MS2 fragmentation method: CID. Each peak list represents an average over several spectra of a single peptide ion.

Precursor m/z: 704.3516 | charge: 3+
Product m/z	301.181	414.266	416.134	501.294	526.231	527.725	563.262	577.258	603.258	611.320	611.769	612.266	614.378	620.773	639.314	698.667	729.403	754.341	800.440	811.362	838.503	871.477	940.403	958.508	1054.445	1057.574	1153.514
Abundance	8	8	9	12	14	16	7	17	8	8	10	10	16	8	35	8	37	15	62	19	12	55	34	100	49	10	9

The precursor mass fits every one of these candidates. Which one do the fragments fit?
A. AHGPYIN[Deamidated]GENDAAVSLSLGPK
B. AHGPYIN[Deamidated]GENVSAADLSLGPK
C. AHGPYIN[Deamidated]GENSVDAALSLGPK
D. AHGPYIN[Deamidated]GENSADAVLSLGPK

Answer: B
Matches among the b and y ions: 13 for A, 19 for B, 14 for C and 12 for D.

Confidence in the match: 99%
Fragment assignments:
301.181	y3+
414.266	y4+
501.294	y5+
614.378	y6+
729.403	y7+
800.440	y8+
871.477	y9+
958.508	y10+
1057.574	y11+
526.231	b5+
639.314	b6+
754.341	b7+
811.362	b8+
940.403	b9+
1054.445	b10+
527.725	b10++
1153.514	b11+
577.258	b11++
620.773	b12++
611.769	b12-H2O++
612.266	b12-NH3++
611.320	a6+
698.667	precursor-NH3+++
416.134	internal-N[Deamidated]GEN